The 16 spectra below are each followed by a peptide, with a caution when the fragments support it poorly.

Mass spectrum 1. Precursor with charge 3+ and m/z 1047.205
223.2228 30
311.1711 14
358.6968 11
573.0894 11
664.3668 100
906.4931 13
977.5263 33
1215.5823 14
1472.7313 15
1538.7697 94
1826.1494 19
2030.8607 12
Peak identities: 664.3668 [y6]; 906.4931 [y8 +IE]; 977.5263 [y9 +A]; 1538.7697 [y14]; 311.1711 [internal PNV]
Proposed peptide: SIPNVWTIGSSFALQPTEAYAIEPFATTK (prob. 60%)

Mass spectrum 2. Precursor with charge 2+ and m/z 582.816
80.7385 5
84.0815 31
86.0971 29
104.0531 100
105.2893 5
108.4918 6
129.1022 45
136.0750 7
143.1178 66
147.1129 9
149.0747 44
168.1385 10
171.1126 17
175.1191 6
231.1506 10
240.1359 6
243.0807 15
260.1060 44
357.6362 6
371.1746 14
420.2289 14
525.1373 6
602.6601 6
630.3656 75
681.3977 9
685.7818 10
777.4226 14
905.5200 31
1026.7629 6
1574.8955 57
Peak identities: 147.1129 [y1 +K]; 420.2289 [y3 +C[+57.0215]I]; 630.3656 [y5 +PL]; 777.4226 [y6 +F]; 905.5200 [y7 +K]; 260.1060 [b2 +MQ]; 129.1022 [y1-H2O]; 243.0807 [b2-NH3]; 371.1746 [b3-NH3]; 84.0815 [imm. K-NH3]; 86.0971 [imm. L/I]; 104.0531 [imm. M]
Proposed peptide: MQKFPLC[+57.0215]IK (prob. 99%)

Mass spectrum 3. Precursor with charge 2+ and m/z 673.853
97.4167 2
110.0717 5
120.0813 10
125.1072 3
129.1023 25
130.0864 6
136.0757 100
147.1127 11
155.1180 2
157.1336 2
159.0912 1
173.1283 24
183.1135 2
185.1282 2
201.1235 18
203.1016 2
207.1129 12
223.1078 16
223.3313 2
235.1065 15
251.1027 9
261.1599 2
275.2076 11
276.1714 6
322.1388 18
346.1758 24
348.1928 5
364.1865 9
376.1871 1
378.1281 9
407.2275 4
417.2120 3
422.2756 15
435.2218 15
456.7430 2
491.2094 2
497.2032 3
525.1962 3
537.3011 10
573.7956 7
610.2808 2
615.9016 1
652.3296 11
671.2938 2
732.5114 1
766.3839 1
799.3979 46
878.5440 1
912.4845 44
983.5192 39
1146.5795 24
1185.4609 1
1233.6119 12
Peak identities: 147.1127 [y1 +K]; 275.2076 [y2 +K]; 422.2756 [y3 +F]; 537.3011 [y4 +D]; 652.3296 [y5 +D]; 799.3979 [y6 +F]; 912.4845 [y7 +L]; 456.7430 [y7(2+)]; 983.5192 [y8 +A]; 1146.5795 [y9 +Y]; 573.7956 [y9(2+)]; 1233.6119 [y10 +S]; 201.1235 [b2 +LS]; 364.1865 [b3 +Y]; 435.2218 [b4 +A]; 129.1023 [y1-H2O]; 130.0864 [y1-NH3]; 183.1135 [b2-H2O]; 346.1758 [b3-H2O]; 417.2120 [b4-H2O]; 173.1283 [a2]; 407.2275 [a4]; 157.1336 [internal AL-CO]; 185.1282 [internal AL]; 207.1129 [internal YA-CO]; 223.1078 [internal SY-CO]; 235.1065 [internal YA]; 251.1027 [internal SY]; 261.1599 [internal LF]; 276.1714 [internal FK]; 322.1388 [internal SYA]; 348.1928 [internal YAL]; 376.1871 [internal LFD]; 378.1281 [internal FDD]; 491.2094 [internal LFDD]; 525.1962 [internal FDDF]; 120.0813 [imm. F]; 136.0757 [imm. Y]
Proposed peptide: LSYALFDDFKK (prob. 99%)

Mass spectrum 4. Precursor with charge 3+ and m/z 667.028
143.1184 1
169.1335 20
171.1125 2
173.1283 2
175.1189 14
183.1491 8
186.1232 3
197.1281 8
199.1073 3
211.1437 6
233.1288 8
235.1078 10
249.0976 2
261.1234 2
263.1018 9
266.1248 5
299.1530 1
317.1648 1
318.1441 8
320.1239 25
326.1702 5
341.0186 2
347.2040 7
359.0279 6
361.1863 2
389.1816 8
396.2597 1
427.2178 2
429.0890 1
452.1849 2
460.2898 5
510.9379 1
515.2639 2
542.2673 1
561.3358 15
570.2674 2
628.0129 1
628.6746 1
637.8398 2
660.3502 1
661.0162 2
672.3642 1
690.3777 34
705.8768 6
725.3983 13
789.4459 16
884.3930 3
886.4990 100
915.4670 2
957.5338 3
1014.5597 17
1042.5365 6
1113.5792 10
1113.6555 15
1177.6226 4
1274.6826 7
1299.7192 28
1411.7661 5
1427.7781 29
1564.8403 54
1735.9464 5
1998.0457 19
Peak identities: 175.1189 [y1 +R]; 347.2040 [y3 +AT]; 460.2898 [y4 +I]; 561.3358 [y5 +T]; 690.3777 [y6 +E]; 789.4459 [y7 +V]; 886.4990 [y8 +P]; 957.5338 [y9 +A]; 1014.5597 [y10 +G]; 1177.6226 [y11 +Y]; 1274.6826 [y12 +P]; 637.8398 [y12(2+)]; 186.1232 [b2 +GK]; 317.1648 [b3 +M]; 515.2639 [b5 +PT]; 725.3983 [b7 +PL]; 1042.5365 [b10 +PYG]; 1113.5792 [b11 +A]; 672.3642 [y6-H2O]; 299.1530 [b3-H2O]; 661.0162 [precursor-H2O(3+)]; 169.1335 [internal PV-CO]; 171.1125 [internal PT-CO]; 183.1491 [internal PL-CO]; 197.1281 [internal PV]; 199.1073 [internal PT]; 211.1437 [internal PL]; 233.1288 [internal PY-CO]; 261.1234 [internal PY]; 318.1441 [internal PYG]; 326.1702 [internal PVE]; 389.1816 [internal PYGA]; 427.2178 [internal PVET]
Proposed peptide: GKMPTPLPYGAPVETIATR (prob. 99%)

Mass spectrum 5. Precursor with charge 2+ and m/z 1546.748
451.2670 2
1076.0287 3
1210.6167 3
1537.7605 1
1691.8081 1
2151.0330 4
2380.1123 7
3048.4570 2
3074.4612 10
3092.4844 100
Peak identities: 451.2670 [y3 +YIR]; 1210.6167 [y10]; 2151.0330 [y19]; 1076.0287 [y19(2+)]; 2380.1123 [y21 +ND]; 1691.8081 [y15-NH3]; 3092.4844 [precursor]
Proposed peptide: VAITVNDNDLNTNPQGTDRTTSGQEYIR (prob. 60%)

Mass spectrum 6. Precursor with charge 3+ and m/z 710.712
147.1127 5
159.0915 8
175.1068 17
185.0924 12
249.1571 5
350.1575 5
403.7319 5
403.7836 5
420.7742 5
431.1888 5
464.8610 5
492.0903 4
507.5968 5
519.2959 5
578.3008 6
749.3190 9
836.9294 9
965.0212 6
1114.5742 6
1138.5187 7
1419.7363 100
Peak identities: 147.1127 [y1 +K]; 578.3008 [y5]; 836.9294 [y16(2+)]; 1114.5742 [b12]; 185.0924 [b2-H2O]; 175.1068 [a2]
Proposed peptide: TTAAIIRGDGTGPELVNAM[+15.9949]VK (prob. 60%)

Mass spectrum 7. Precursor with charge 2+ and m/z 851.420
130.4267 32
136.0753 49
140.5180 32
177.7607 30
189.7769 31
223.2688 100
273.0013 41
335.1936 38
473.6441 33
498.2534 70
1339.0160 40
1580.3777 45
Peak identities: 335.1936 [y3 +TSK]; 498.2534 [y4 +Y]; 136.0753 [imm. Y]
Proposed peptide: EIGGNKELAYEYTSK (prob. 60%)

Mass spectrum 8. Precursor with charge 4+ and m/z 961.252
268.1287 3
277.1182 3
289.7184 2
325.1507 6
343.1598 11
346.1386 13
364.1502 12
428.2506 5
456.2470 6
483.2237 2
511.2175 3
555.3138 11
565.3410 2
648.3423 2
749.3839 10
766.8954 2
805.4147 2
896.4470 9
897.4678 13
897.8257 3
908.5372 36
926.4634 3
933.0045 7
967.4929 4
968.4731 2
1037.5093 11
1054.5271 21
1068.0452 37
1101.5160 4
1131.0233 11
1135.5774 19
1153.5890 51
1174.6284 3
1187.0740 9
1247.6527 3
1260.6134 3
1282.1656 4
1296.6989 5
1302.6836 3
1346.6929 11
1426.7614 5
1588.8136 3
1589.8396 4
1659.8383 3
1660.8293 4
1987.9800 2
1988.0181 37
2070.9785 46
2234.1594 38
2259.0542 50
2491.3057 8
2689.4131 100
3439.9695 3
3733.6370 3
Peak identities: 565.3410 [y4]; 908.5372 [y7 +PFV]; 1296.6989 [y10 +MEK]; 1588.8136 [y12 +YE]; 1659.8383 [y13 +A]; 1988.0181 [y17]; 1068.0452 [y18(2+) +F]; 2234.1594 [y19 +V]; 2491.3057 [y22 +SGL]; 2689.4131 [y24 +PT]; 648.3423 [b6]; 749.3839 [b7 +T]; 896.4470 [b8 +F]; 967.4929 [b9 +A]; 1054.5271 [b10 +S]; 1153.5890 [b11 +V]; 1037.5093 [b10-NH3]; 1135.5774 [b11-H2O]; 343.1598 [internal PTSG]; 346.1386 [internal FDT-H2O]; 364.1502 [internal FDT]; 456.2470 [internal PTSGL]; 511.2175 [internal FDTF]; 555.3138 [internal PTSGLV]; 1660.8293 [y13+i]
Proposed peptide: KVASFDTFASVPTSGLVFGSALAYEMEKPFVYVRK (prob. 90%)

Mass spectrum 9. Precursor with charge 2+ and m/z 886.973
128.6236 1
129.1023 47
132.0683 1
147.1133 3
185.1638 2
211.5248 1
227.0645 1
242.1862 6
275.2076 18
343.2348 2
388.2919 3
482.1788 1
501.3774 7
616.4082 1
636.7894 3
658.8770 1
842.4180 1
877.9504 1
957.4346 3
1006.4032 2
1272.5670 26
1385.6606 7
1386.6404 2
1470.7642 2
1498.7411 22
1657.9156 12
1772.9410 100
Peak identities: 147.1133 [y1 +K]; 275.2076 [y2 +K]; 388.2919 [y3 +L]; 501.3774 [y4 +L]; 616.4082 [y5 +D]; 1657.9156 [y15]; 957.4346 [b9]; 1272.5670 [b12 +VTD]; 636.7894 [b12(2+)]; 1385.6606 [b13 +L]; 1498.7411 [b14 +L]; 129.1023 [y1-H2O]; 1470.7642 [y13-NH3]; 1772.9410 [precursor]
Proposed peptide: DGIGDRVEDVTDLLKK (prob. 90%)

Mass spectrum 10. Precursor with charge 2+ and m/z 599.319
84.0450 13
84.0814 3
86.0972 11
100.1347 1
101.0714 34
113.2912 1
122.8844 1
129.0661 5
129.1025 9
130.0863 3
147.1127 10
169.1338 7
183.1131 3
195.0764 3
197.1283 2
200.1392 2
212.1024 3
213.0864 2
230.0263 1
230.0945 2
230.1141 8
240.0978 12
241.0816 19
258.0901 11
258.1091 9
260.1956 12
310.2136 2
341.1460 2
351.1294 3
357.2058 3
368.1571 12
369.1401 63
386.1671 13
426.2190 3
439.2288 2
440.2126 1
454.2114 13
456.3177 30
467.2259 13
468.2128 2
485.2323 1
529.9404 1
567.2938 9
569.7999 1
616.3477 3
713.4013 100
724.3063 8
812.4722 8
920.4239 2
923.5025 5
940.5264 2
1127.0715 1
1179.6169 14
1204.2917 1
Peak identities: 147.1127 [y1 +K]; 260.1956 [y2 +L]; 456.3177 [y4 +PV]; 616.3477 [y5 +C[+57.0215]]; 713.4013 [y6 +P]; 357.2058 [y6(2+)]; 812.4722 [y7 +V]; 940.5264 [y8 +Q]; 258.1091 [b2 +QE]; 386.1671 [b3 +Q]; 485.2323 [b4 +V]; 129.1025 [y1-H2O]; 130.0863 [y1-NH3]; 923.5025 [y8-NH3]; 240.0978 [b2-H2O]; 241.0816 [b2-NH3]; 368.1571 [b3-H2O]; 369.1401 [b3-NH3]; 467.2259 [b4-H2O]; 468.2128 [b4-NH3]; 724.3063 [b6-H2O]; 920.4239 [b8-H2O]; 101.0714 [a1]; 230.1141 [a2]; 169.1338 [internal VP-CO]; 197.1283 [internal VP]; 230.0945 [internal PC[+57.0215]-CO]; 258.0901 [internal PC[+57.0215]]; 310.2136 [internal PVL]; 454.2114 [internal VPC[+57.0215]P]; 567.2938 [internal PC[+57.0215]PVL]; 84.0450 [imm. E-H2O]; 84.0814 [imm. K-NH3]; 86.0972 [imm. L/I]
Proposed peptide: QEQVPC[+57.0215]PVLK (prob. 99%)

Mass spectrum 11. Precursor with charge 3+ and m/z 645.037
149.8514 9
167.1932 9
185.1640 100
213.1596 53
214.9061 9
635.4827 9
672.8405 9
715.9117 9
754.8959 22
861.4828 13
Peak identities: 754.8959 [y14(2+)]; 213.1596 [b2 +VI]; 185.1640 [a2]
Proposed peptide: VIVLTTTSSSAKDIDRVK (prob. 60%)

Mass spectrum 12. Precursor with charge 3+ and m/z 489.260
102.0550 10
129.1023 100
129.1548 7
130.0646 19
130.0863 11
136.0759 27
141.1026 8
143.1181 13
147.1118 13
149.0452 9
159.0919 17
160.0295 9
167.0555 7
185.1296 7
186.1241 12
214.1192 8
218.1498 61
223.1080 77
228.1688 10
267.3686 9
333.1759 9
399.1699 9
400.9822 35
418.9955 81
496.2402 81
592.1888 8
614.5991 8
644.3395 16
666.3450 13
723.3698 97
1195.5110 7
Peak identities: 147.1118 [y1 +K]; 218.1498 [y2 +A]; 333.1759 [y3 +D]; 496.2402 [y4 +Y]; 666.3450 [y6 +GL]; 723.3698 [y7 +G]; 228.1688 [b2 +VK]; 644.3395 [b5 +WTE]; 129.1023 [y1-H2O]; 130.0863 [y1-NH3]; 214.1192 [internal VGG]; 102.0550 [imm. E]; 136.0759 [imm. Y]; 159.0919 [imm. W]
Proposed peptide: VKWTEVGGLYDAK (prob. 99%)

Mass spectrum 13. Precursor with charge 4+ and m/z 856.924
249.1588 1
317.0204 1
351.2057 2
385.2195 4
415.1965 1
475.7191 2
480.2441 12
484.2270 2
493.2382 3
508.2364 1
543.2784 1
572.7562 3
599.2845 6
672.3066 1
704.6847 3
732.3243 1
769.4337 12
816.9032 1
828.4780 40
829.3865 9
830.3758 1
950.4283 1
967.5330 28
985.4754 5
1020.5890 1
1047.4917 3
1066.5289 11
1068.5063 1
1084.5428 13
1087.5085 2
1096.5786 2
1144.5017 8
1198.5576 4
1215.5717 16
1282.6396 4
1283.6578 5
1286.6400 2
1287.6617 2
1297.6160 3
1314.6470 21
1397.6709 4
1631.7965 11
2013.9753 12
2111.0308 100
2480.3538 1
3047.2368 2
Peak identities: 769.4337 [y6]; 385.2195 [y6(2+)]; 967.5330 [y8 +PT]; 1096.5786 [y9 +E]; 1282.6396 [y10 +W]; 1397.6709 [y11 +D]; 1631.7965 [y13 +PH]; 2013.9753 [y17]; 2111.0308 [y18 +P]; 1066.5289 [y29(3+)]; 985.4754 [b10]; 493.2382 [b10(2+)]; 1084.5428 [b11 +V]; 1215.5717 [b12 +M]; 1314.6470 [b13 +V]; 484.2270 [b10-H2O(2+)]; 1198.5576 [b12-NH3]; 599.2845 [b12-H2O(2+)]; 1297.6160 [b13-NH3]; 351.2057 [internal VPPG]; 480.2441 [internal PPGVE]
Proposed peptide: QVGGDRADVSVMVPPGVEPHDWEPTPQQIQR (prob. 90%)

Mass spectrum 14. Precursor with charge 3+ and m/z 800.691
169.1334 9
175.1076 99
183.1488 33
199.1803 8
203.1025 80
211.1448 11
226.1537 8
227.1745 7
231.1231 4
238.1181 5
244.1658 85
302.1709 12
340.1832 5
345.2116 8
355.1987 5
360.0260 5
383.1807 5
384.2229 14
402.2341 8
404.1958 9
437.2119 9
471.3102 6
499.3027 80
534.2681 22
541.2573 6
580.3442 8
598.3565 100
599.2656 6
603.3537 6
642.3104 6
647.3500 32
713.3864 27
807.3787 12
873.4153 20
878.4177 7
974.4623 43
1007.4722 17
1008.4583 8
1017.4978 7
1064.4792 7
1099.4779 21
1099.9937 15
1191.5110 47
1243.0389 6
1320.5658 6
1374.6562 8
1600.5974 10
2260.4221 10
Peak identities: 244.1658 [y2 +PK]; 345.2116 [y3 +T]; 402.2341 [y4 +G]; 598.3565 [y6 +PV]; 713.3864 [y7 +D]; 873.4153 [y8 +C[+57.0215]]; 437.2119 [y8(2+)]; 974.4623 [y9 +T]; 1191.5110 [y11 +GC[+57.0215]]; 1320.5658 [y12 +E]; 1099.4779 [y20(2+)]; 203.1025 [b2 +TT]; 226.1537 [y2-H2O]; 384.2229 [y4-H2O]; 580.3442 [y6-H2O]; 175.1076 [a2]; 183.1488 [internal PI-CO]; 211.1448 [internal PI]; 355.1987 [internal PVGT]; 534.2681 [internal PIEGH]; 647.3500 [internal PIEGHL]
Proposed peptide: TTPIEGHLC[+57.0215]AEGC[+57.0215]TC[+57.0215]DPVGTPK (prob. 90%)

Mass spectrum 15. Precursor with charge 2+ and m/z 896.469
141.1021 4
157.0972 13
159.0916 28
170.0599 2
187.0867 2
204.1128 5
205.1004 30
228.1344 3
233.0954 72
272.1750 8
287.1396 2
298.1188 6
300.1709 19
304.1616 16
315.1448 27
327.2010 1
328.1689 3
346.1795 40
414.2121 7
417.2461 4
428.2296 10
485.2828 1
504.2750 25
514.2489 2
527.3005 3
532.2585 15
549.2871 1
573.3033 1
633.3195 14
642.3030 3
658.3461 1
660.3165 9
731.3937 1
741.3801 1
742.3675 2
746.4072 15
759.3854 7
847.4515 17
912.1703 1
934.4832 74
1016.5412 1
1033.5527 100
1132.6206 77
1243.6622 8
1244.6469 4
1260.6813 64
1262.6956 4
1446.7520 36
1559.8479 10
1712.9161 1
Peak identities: 304.1616 [y2 +RE]; 417.2461 [y3 +I]; 504.2750 [y4 +S]; 633.3195 [y5 +E]; 746.4072 [y6 +L]; 847.4515 [y7 +T]; 934.4832 [y8 +S]; 1033.5527 [y9 +V]; 1132.6206 [y10 +V]; 1260.6813 [y11 +Q]; 1446.7520 [y12 +W]; 1559.8479 [y13 +L]; 233.0954 [b2 +TM]; 346.1795 [b3 +L]; 532.2585 [b4 +W]; 660.3165 [b5 +Q]; 759.3854 [b6 +V]; 1243.6622 [y11-NH3]; 328.1689 [b3-H2O]; 514.2489 [b4-H2O]; 642.3030 [b5-H2O]; 741.3801 [b6-H2O]; 205.1004 [a2]; 731.3937 [a6]; 228.1344 [internal QV]; 272.1750 [internal LW-CO]; 300.1709 [internal LW]; 315.1448 [internal WQ]; 327.2010 [internal QVV]; 414.2121 [internal WQV]; 428.2296 [internal LWQ]; 527.3005 [internal LWQV]; 159.0916 [imm. W]
Proposed peptide: TMLWQVVSTLESIRE (prob. 99%)

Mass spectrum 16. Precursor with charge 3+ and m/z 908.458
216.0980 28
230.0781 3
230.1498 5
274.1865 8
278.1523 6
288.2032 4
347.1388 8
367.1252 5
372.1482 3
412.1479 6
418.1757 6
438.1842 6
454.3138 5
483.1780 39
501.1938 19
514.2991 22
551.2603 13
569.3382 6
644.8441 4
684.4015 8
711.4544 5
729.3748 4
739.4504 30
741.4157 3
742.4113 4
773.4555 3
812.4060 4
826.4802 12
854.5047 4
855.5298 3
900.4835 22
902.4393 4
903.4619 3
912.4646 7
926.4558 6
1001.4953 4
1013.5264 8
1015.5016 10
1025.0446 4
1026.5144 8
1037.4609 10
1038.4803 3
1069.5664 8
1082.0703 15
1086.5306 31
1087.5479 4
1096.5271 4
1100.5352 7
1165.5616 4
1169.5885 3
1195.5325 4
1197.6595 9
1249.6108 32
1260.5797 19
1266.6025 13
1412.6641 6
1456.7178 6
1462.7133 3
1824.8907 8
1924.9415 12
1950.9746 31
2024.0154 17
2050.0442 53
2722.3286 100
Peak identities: 288.2032 [y2 +LR]; 514.2991 [y4 +PE]; 684.4015 [y6 +GL]; 900.4835 [y8 +SE]; 1015.5016 [y9 +D]; 1086.5306 [y10 +A]; 1249.6108 [y11 +Y]; 1412.6641 [y12 +Y]; 454.3138 [b4]; 569.3382 [b5 +D]; 739.4504 [b7 +AV]; 826.4802 [b8 +S]; 1197.6595 [b11 +KNE]; 912.4646 [b16(2+)]; 729.3748 [b13-NH3(2+)]; 903.4619 [b16-H2O(2+)]; 1096.5271 [b20-H2O(2+)]; 1266.6025 [b23-NH3(2+)]; 711.4544 [a7]; 902.4393 [precursor-H2O(3+)]
Proposed peptide: RALIDAVSKNENYYADSEGLPELR (prob. 99%)

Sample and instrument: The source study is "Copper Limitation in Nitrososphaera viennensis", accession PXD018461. Organism: Nitrososphaera viennensis EN76. Cleavage enzyme: trypsin. Spectra from Q Exactive Plus. Multiply charged fragments may be listed at their singly charged m/z, since the data were charge-deconvoluted.